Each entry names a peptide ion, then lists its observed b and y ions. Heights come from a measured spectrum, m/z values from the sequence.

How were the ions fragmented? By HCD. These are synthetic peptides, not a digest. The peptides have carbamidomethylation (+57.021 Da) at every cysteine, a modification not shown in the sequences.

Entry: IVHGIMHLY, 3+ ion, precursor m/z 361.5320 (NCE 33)
175.613 10 b3++
182.081 52 y1
213.160 2 b2
295.165 55 y2
338.678 20 y5++
350.219 17 b3
394.715 10 b7++
407.240 72 b4
432.224 66 y3
435.718 100 y7++
485.252 12 y8++
520.324 31 b5
563.265 28 y4
651.365 18 b6
676.349 17 y5
733.370 51 y6
870.429 7 y7

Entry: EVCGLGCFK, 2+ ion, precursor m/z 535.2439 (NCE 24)
147.113 6 y1
229.118 18 b2
294.181 9 y2
389.149 6 b3
421.188 100 y7++
446.170 2 b4
454.212 7 y3
470.723 5 y8++
511.233 99 y4
559.254 2 b5
624.317 16 y5
681.339 79 y6
841.370 68 y7

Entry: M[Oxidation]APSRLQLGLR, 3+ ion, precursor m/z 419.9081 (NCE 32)
175.119 9 y1
219.080 5 b2
345.224 5 y3
428.280 2 y7++
458.309 5 y4
471.796 16 y8++
520.322 100 y9++
555.841 13 y10++
586.367 4 y5
699.451 5 y6

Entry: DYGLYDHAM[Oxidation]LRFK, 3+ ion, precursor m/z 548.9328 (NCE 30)
147.113 2 y1
279.098 20 b2
294.181 3 y2
336.119 17 b3
449.203 3 b4
450.282 3 y3
459.753 21 y7++
517.266 11 y8++
563.366 4 y4
598.798 31 y9++
655.340 14 y10++
683.850 100 y11++
710.402 5 y5
781.439 9 y6
918.498 4 y7
1033.525 3 y8
1196.588 2 y9

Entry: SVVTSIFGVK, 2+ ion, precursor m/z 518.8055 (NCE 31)
147.113 5 y1
187.108 55 b2
246.181 2 y2
286.176 7 b3
303.203 10 y3
450.271 16 y4
563.355 6 y5
650.387 32 y6
751.435 73 y7
850.503 100 y8

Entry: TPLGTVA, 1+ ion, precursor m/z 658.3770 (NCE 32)
189.123 18 y2
199.108 77 b2
312.192 79 b3
369.213 100 b4
470.261 90 b5
557.329 44 y6
569.329 43 b6

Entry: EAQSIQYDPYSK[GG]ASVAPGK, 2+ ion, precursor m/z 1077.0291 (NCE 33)
147.113 10 y1
201.087 4 b2
204.134 16 y2
301.187 100 y3
329.146 16 b3
372.224 46 y4
416.178 19 b4
471.293 4 y5
529.262 8 b5
558.325 14 y6
609.828 4 y11++
629.362 15 y7
657.320 5 b6
820.384 5 b7
871.500 9 y8
912.960 2 y16++
935.411 5 b8
958.532 12 y9
1012.508 4 y18++
1121.595 4 y10
1218.648 67 y11
1333.675 21 y12
1496.738 17 y13
1524.697 3 b12
1624.797 10 y14
1737.881 3 y15

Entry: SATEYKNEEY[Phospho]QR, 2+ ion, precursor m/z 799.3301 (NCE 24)
159.076 5 b2
175.119 43 y1
260.124 6 b3
303.178 11 y2
389.167 25 b4
523.719 8 y7++
546.207 25 y3
552.230 27 b5
605.250 56 y8++
669.772 20 y9++
680.325 7 b6
720.296 85 y10++
755.814 12 y11++
794.368 7 b7
804.292 13 y5
918.335 100 y6
923.411 18 b8
1046.430 50 y7
1052.453 19 b9
1209.494 24 y8
1423.541 14 b11

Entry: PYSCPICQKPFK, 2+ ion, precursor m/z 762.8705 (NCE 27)
147.113 6 y1
261.123 36 b2
294.181 6 y2
348.155 25 b3
391.234 43 y3
508.186 23 b4
509.281 10 y8++
519.329 11 y4
589.296 11 y9++
605.239 3 b5
632.812 42 y10++
647.388 6 y5
689.818 6 b11++
714.344 29 y11++
718.323 9 b6
807.418 19 y6
920.502 6 y7
1006.412 5 b8
1017.555 100 y8
1134.507 17 b9
1177.586 31 y9
1264.618 54 y10
1427.681 9 y11

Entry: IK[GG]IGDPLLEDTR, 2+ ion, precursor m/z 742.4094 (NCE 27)
175.119 7 y1
276.167 30 y2
356.229 48 b2
391.194 6 y3
469.313 28 b3
520.236 9 y4
526.335 4 b4
633.320 7 y5
641.362 21 b5
685.867 39 y11++
843.457 81 y7
851.499 5 b7
958.484 10 y8
1015.505 76 y9
1128.589 100 y10
1208.652 7 b10

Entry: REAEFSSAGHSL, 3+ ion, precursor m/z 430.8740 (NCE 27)
110.071 5 imm(H)
132.102 6 y1
207.111 2 y4++
219.134 4 y2
242.629 2 y5++
286.151 7 b2
317.153 2 b5++
329.661 2 y7++
356.193 8 y3
357.188 17 b3
360.669 3 b6++
413.214 16 y4
484.251 21 y5
486.231 100 b4
571.283 31 y6
633.299 44 b5
658.315 17 y7
720.331 10 b6
807.363 3 b7

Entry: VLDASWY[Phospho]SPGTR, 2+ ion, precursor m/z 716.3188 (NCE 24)
175.119 6 y1
213.160 48 b2
328.187 51 b3
399.224 23 b4
430.241 36 y4
473.695 5 y7++
486.256 20 b5
517.211 15 y8++
517.273 32 y5
610.243 49 y10++
666.785 20 y11++
760.303 75 y6
915.365 11 b7
946.382 76 y7
1002.397 6 b8
1033.414 100 y8
1104.451 26 y9
1219.478 89 y10

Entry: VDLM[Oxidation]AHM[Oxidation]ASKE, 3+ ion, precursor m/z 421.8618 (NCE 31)
148.060 92 y1
215.103 60 b2
276.155 56 y2
328.187 6 b3
359.663 29 y6++
363.187 35 y3
395.182 24 y7++
434.225 23 y4
468.699 74 y8++
525.241 76 y9++
581.260 32 y5
582.755 100 y10++
718.319 32 y6
789.356 66 y7
936.391 13 y8